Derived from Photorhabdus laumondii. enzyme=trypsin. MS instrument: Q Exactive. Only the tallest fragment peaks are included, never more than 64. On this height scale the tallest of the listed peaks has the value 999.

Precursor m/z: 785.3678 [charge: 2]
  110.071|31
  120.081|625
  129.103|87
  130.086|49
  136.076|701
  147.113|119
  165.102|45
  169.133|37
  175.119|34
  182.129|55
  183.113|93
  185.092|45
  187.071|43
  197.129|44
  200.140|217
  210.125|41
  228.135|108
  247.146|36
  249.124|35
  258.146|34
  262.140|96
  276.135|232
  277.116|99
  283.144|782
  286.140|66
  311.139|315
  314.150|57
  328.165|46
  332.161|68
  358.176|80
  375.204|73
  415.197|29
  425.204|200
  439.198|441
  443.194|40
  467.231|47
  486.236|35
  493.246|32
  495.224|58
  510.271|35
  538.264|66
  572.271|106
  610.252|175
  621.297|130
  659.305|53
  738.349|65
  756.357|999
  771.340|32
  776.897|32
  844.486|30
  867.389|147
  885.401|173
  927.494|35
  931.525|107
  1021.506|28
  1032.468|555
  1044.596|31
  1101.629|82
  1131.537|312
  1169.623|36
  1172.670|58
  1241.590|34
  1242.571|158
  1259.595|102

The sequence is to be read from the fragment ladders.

The precursor ion (m/z 785.3678, charge 2+) has a neutral mass of 1568.721 Da.

Beginning at water plus a proton (19.018), read the y ions from the C-terminus:
y1 147.113: +128.095 = K
y2 262.140: +115.027 = D
y3 425.204: +163.064 = Y
y4 572.271: +147.067 = F
y5 659.305: +87.034 = S
y6 756.357: +97.052 = P
y7 885.401: +129.044 = E
y8 1032.468: +147.067 = F
y9 1131.537: +99.069 = V
y10 1259.595: +128.058 = Q
Delta mass, final y ion to intact peptide (MH+): 310.13 = perhaps F + Y (order unknown)

b series read N-terminus first; origin at a proton (1.007):
b2 311.139: +310.132 = perhaps F + Y (order unknown)
b3 439.198: +128.059 = Q
b4 538.264: +99.066 = V

Combined: (310.132 Da)QVFEPSFYDK. These steps give only the mass of each gap.

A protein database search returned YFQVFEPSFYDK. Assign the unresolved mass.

Gap 310.132 -> YF (310.132)
Whole peptide: calculated 1568.719 Da, measured 1568.721.

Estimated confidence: 99%
Peak identities: 756.357 = y6, 283.144 = a2, 136.076 = Imm-Y, 120.081 = Imm-F, 1032.468 = y8, 439.198 = b3, 311.139 = b2, 1131.537 = y9, 276.135 = internal-FQ, 200.140 = internal-QV-CO, 425.204 = y3, 610.252 = internal-PSFYD, 885.401 = y7, 1242.571 = y10-NH3, 867.389 = y7-H2O, 621.297 = y10-H2O 2+, 147.113 = y1, 228.135 = internal-QV, 572.271 = y4, 1259.595 = y10, 277.116 = internal-FE, 262.140 = y2, 129.103 = y1-H2O, 375.204 = internal-FQV, 332.161 = internal-PSF, 538.264 = b4, 738.349 = y6-H2O, 495.224 = internal-PSFY, 314.150 = internal-PSF-H2O, 659.305 = y5, 130.086 = y1-NH3, 185.092 = internal-PS, 247.146 = internal-VF, 249.124 = internal-FE-CO, 510.271 = a4, 1241.590 = y10-H2O